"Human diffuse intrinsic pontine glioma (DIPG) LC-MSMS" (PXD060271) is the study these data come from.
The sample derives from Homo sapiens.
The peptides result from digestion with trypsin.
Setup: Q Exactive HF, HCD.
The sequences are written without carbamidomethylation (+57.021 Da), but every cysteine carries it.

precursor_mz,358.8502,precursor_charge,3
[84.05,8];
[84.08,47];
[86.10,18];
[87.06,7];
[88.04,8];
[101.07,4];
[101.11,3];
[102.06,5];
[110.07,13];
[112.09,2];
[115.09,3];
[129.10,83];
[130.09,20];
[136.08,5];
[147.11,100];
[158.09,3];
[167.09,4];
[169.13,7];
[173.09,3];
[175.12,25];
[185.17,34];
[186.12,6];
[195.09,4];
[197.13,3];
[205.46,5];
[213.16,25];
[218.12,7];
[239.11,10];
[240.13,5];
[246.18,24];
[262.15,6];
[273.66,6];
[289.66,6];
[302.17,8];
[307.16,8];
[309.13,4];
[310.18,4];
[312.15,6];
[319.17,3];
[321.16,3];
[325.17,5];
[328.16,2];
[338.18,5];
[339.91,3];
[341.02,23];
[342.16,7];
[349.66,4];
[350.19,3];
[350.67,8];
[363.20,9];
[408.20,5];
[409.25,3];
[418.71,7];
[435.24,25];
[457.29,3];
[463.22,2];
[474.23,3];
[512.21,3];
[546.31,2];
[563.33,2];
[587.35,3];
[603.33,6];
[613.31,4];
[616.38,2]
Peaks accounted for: y1 (175.12), y2 (338.18), y3 (435.24), y3++ (218.12), y4 (563.33), y7++ (418.71), y8+++ (325.17), b2 (239.11), b5 (512.21), y1-NH3 (158.09), y2-NH3 (321.16), y4-NH3 (546.31), y4-NH3++ (273.66), Imm-E-H2O (84.05), Imm-K-NH3 (84.08), Imm-K (101.11), Imm-E (102.06), Imm-H (110.07), Imm-R-NH3 (112.09), Imm-Y (136.08)
Top candidate: THSGEKPYR
Confidence: secure
Chemical formula: C46H71N15O15 | Intensity explained: 27% | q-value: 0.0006 | Measured neutral mass: 1073.529 Da